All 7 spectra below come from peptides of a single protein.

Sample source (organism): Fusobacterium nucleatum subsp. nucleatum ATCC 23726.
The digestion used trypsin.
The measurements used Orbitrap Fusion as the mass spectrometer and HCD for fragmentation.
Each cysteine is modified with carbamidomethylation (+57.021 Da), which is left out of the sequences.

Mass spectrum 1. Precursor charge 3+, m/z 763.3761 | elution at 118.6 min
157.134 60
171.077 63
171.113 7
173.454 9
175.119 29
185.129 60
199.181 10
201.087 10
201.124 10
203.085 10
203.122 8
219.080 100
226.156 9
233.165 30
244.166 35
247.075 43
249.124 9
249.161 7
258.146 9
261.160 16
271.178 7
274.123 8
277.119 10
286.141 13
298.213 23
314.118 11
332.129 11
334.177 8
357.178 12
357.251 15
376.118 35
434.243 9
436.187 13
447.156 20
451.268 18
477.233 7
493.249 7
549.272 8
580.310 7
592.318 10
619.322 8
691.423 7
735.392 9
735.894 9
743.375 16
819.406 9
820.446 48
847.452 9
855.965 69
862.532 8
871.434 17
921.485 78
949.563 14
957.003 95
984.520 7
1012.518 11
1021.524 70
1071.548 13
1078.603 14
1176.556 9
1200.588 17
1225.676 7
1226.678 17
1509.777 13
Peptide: DMEAMAIGLRESLQYEYIR (confidence 99%)
Fragment assignments: 157.13 is int(AI-CO), 171.11 is int(IG), 175.12 is y1, 185.13 is int(AI), 201.09 is int(EA), 201.12 is int(SL), 203.09 is int(AM), 219.08 is a2, 247.08 is b2, 271.18 is y2-NH3, 274.12 is int(AMA), 314.12 is int(MEA-H2O), 332.13 is int(MEA), 376.12 is b3, 434.24 is y3-NH3, 447.16 is b4, 451.27 is y3, 580.31 is y4, 735.39 is y11++, 735.89 is y11++ isotope, 743.38 is y5, 820.45 is y13++, 847.45 is y14-NH3++, 855.97 is y14++, 871.43 is y6, 921.49 is y15++, 957.00 is y16++, 984.52 is y7, 1012.52 is y17-H2O++, 1021.52 is y17++, 1071.55 is y8, 1200.59 is y9, 1509.78 is y12-NH3

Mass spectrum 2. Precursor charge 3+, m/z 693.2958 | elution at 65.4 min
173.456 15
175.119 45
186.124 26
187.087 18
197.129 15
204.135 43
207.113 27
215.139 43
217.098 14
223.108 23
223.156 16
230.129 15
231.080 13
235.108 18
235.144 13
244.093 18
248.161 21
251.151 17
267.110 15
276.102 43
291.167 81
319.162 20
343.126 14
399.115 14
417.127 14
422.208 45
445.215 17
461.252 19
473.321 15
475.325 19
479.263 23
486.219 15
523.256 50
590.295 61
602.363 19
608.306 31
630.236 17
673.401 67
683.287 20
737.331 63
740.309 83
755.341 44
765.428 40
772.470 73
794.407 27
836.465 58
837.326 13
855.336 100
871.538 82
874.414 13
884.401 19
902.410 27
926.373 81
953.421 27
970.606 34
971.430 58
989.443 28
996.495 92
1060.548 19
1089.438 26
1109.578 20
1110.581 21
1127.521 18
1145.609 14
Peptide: EIVHEM[Oxidation]FSYADGCTMSGK (confidence 99%)
Fragment assignments: 186.12 is y2-H2O, 204.14 is y2, 207.11 is int(FS-CO), 215.14 is a2, 217.10 is int(FS-H2O), 235.11 is int(FS), 244.09 is int(ADG), 267.11 is int(HE), 276.10 is int(MSG), 291.17 is y3, 422.21 is y4, 461.25 is b4-H2O, 479.26 is b4, 486.22 is b8-H2O++, 523.26 is y5, 590.30 is b5-H2O, 608.31 is b5, 683.29 is y6, 737.33 is b6-H2O, 740.31 is y7, 755.34 is b6, 837.33 is y8-H2O, 855.34 is y8, 874.41 is a7, 884.40 is b7-H2O, 902.41 is b7, 926.37 is y9, 971.43 is b8-H2O, 989.44 is b8, 1089.44 is y10

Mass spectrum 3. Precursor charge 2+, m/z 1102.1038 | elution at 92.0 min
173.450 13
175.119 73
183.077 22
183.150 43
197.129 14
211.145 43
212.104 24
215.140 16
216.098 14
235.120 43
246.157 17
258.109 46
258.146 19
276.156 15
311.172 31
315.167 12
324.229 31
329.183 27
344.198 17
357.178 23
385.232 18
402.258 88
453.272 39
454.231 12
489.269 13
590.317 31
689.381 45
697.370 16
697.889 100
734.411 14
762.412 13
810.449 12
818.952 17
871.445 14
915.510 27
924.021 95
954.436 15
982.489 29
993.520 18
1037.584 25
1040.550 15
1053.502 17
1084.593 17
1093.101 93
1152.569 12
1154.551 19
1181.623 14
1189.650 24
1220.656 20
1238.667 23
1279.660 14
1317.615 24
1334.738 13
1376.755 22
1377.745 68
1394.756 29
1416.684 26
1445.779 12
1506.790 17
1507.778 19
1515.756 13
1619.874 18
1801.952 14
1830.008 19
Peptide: EAGVPILEPVGGHAVFLDARR (confidence 99%)
Fragment assignments: 175.12 is y1, 183.08 is b2-H2O, 183.15 is int(PI-CO), 197.13 is int(VP), 211.15 is int(PI), 258.11 is b3, 311.17 is int(PVGG), 324.23 is int(PIL), 329.18 is a4, 357.18 is b4, 385.23 is y3-NH3, 402.26 is y3, 453.27 is int(PILE), 454.23 is b5, 689.38 is y13-NH3++, 697.89 is y13++, 762.41 is y14++, 818.95 is y15++, 915.51 is y17-NH3++, 924.02 is y17++, 1037.58 is y20++, 1093.10 is precursor-H2O++, 1181.62 is y11-NH3, 1238.67 is b13-H2O, 1376.76 is y13-H2O, 1377.75 is y13-NH3, 1506.79 is y14-NH3, 1619.87 is y15-NH3, 1801.95 is b18, 1830.01 is y17-NH3
Another precursor seems to contribute: LTFTPHIDGGDYVVVTNVEK, charge 2, m/z 1102.56; its peaks: 215.14 is b2, 276.16 is y2, 489.27 is y4, 590.32 is y5, 697.37 is b6, 810.45 is b7, 1154.55 is b11, 1279.66 is y12, 1317.62 is b12, 1416.68 is b13, 1507.78 is y14, 1515.76 is b14

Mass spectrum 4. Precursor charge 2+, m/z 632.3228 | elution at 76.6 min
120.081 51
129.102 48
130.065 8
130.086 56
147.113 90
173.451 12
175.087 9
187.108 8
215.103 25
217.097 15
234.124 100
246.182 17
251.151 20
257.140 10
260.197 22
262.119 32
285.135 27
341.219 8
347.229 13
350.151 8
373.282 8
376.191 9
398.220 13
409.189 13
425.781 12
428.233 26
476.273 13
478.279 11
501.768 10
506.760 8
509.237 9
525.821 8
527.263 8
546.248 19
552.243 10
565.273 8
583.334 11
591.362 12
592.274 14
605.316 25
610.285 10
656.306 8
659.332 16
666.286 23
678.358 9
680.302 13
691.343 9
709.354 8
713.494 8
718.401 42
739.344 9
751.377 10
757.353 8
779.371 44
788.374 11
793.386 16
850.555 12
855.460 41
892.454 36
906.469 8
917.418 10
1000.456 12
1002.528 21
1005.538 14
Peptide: NFFHLEETVK (confidence 99%)
Fragment assignments: 120.08 is imm F, 129.10 is y1-H2O, 130.09 is y1-NH3, 147.11 is y1, 234.12 is a2, 246.18 is y2, 251.15 is int(HL), 257.14 is int(FH-CO), 262.12 is b2, 285.14 is int(FH), 347.23 is y3, 398.22 is int(FHL), 409.19 is b3, 428.23 is y7++, 476.27 is y4, 501.77 is y8++, 509.24 is int(HLEE), 527.26 is int(FHLE), 546.25 is b4, 605.32 is y5, 659.33 is b5, 718.40 is y6, 788.37 is b6, 855.46 is y7, 917.42 is b7, 1000.46 is b8-H2O, 1002.53 is y8
Another precursor seems to contribute: VDAEHNLLLIK, charge 2, m/z 632.87; its peaks: 215.10 is b2, 260.20 is y2, 373.28 is y3, 552.24 is b5, 666.29 is b6, 713.49 is y6, 779.37 is b7, 850.56 is y7, 892.45 is b8, 1005.54 is b9

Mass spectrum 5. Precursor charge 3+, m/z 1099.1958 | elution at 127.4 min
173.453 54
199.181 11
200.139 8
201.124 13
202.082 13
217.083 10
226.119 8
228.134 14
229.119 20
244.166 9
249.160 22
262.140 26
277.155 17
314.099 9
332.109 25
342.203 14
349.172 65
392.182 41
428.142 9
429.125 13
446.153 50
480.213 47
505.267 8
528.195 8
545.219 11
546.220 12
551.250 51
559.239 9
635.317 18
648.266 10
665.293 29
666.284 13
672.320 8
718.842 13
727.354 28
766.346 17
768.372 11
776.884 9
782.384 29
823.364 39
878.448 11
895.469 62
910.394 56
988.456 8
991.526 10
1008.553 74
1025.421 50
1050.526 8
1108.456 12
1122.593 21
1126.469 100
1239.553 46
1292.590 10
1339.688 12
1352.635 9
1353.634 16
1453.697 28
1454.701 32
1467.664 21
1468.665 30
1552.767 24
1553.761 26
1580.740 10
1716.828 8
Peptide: KAGYNTFLINSEDVYIDLLTDSGTNAMSDK (confidence 99%)
Fragment assignments: 200.14 is b2, 201.12 is int(ID-CO), 202.08 is int(NS), 217.08 is int(SE), 228.13 is int(IN), 229.12 is int(ID), 249.16 is int(YI-CO), 262.14 is y2, 277.16 is int(YI), 314.10 is int(SED-H2O), 332.11 is int(SED), 342.20 is int(IDL), 349.17 is y3, 392.18 is int(YID), 446.15 is int(NSED), 480.21 is y4, 505.27 is int(YIDL), 551.25 is y5, 635.32 is b6, 648.27 is y6-NH3, 665.29 is y6, 718.84 is b13-NH3++, 727.35 is b13++, 766.35 is y7, 768.37 is b14-NH3++, 776.88 is b14++, 782.38 is b7, 823.36 is y8, 878.45 is b8-NH3, 895.47 is b8, 910.39 is y9, 991.53 is b9-NH3, 1008.55 is b9, 1025.42 is y10, 1108.46 is y11-H2O, 1122.59 is b10, 1126.47 is y11, 1239.55 is y12, 1352.64 is y13, 1453.70 is b13, 1454.70 is b13 isotope, 1467.66 is y14, 1468.67 is y14 isotope, 1552.77 is b14, 1553.76 is b14 isotope, 1580.74 is y15

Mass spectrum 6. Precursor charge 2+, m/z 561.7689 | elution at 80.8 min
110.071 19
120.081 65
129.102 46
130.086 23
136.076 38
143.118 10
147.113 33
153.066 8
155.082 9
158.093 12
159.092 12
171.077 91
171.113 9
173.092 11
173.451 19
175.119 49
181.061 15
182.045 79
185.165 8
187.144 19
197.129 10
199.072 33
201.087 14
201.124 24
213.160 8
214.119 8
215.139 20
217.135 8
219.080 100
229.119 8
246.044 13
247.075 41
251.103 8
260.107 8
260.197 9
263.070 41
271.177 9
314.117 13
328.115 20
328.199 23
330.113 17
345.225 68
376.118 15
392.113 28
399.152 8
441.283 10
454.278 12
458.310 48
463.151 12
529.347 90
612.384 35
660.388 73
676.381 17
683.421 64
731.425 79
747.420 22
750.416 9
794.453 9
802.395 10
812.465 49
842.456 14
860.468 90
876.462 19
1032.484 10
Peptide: DM[Oxidation]EAMAIGLR (confidence 99%)
Fragment assignments: 158.09 is y1-NH3, 175.12 is y1, 199.07 is b2-CH4SO, 263.07 is b2, 271.18 is y2-NH3, 328.12 is b3-CH4SO, 328.20 is y3-NH3, 345.23 is y3, 392.11 is b3, 399.15 is b4-CH4SO, 441.28 is y4-NH3, 458.31 is y4, 463.15 is b4, 529.35 is y5, 660.39 is y6, 731.43 is y7, 842.46 is y8-H2O, 860.47 is y8

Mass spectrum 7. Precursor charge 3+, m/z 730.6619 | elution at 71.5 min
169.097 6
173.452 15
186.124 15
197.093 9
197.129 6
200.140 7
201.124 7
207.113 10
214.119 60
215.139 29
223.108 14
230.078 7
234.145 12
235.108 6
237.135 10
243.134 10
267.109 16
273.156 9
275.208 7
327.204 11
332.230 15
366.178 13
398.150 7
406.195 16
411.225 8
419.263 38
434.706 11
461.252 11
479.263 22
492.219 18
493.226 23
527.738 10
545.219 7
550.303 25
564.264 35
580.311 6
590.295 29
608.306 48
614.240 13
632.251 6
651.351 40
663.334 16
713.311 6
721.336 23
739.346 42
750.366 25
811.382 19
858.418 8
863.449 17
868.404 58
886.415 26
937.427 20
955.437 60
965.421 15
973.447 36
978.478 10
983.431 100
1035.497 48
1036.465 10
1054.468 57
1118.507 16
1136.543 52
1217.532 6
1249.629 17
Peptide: EIVHEMFSYADGCTMSGKK (confidence 99%)
Fragment assignments: 186.12 is int(GK), 207.11 is int(FS-CO), 215.14 is a2, 235.11 is int(FS), 237.14 is int(VH), 243.13 is b2, 267.11 is int(HE), 273.16 is int(SGK), 275.21 is y2, 332.23 is y3, 366.18 is int(VHE), 398.15 is int(HEM), 406.20 is y7++, 419.26 is y4, 434.71 is y8++, 461.25 is b4-H2O, 479.26 is b4, 492.22 is y9++, 527.74 is y10++, 545.22 is int(HEMF), 550.30 is y5, 580.31 is a5, 590.30 is b5-H2O, 608.31 is b5, 651.35 is y6, 721.34 is b6-H2O, 739.35 is b6, 811.38 is y7, 858.42 is a7, 868.40 is y8, 886.42 is b7, 955.44 is b8-H2O, 965.42 is y9-H2O, 973.45 is b8, 983.43 is y9, 1036.47 is y10-H2O, 1054.47 is y10, 1118.51 is b9-H2O, 1217.53 is y11

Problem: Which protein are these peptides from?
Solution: Tyrosine phenol-lyase (tpl, Q8RHM6).

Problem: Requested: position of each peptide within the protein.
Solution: KAGYNTFLINSEDVYIDLLTDSGTNAMSDK (33-62), NFFHLEETVK (79-88), EIVHEMFSYADGCTMSGK (242-259), EIVHEMFSYADGCTMSGKK (242-260), DMEAMAIGLR (301-310), DMEAMAIGLRESLQYEYIR (301-319), EAGVPILEPVGGHAVFLDARR (334-354).

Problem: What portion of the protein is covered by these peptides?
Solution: Covered: 99 of 460 residues = 22%.